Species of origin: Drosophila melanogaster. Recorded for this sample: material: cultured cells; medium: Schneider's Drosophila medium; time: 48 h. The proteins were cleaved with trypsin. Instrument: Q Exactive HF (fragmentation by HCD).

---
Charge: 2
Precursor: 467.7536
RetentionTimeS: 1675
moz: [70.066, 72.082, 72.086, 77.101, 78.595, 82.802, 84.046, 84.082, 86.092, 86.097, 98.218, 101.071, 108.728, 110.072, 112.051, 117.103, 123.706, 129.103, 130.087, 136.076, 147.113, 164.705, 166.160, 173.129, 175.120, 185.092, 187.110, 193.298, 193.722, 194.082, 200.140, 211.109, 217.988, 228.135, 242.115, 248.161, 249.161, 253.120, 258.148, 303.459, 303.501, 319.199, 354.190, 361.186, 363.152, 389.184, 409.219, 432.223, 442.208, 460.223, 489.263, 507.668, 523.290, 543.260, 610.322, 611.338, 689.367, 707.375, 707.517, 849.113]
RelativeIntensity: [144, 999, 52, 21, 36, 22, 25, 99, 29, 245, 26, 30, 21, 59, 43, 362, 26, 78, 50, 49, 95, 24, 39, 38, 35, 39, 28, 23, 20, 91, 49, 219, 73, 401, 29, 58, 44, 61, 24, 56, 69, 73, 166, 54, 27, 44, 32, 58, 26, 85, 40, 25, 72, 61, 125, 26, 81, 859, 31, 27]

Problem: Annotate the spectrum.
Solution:
- 147.113: y1
- 248.161: y2
- 319.199: y3
- 523.290: y5
- 610.322: y6
- 707.375: y7
- 354.190: y7++
- 228.135: b2
- 129.103: y1-H2O
- 130.087: y1-NH3
- 689.367: y7-H2O
- 409.219: y8-H2O++
- 211.109: b2-NH3
- 200.140: a2
- 185.092: int PS
- 242.115: int PSG
- 389.184: int PSGF
- 460.223: int PSGFA
- 70.066: imm(P)
- 72.082: imm(V)
- 84.046: imm(Q-NH3)
- 84.082: imm(K-NH3)
- 101.071: imm(Q)

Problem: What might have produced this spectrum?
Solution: VQPSGFATK, 0.99

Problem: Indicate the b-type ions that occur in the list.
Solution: b2.

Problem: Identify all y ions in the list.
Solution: y1, y2, y3, y5, y6 and y7.

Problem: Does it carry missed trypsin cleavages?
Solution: The peptide contains none.

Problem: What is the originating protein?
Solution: cystathionine gamma-lyase (Cth, O97121), residues 5 to 13.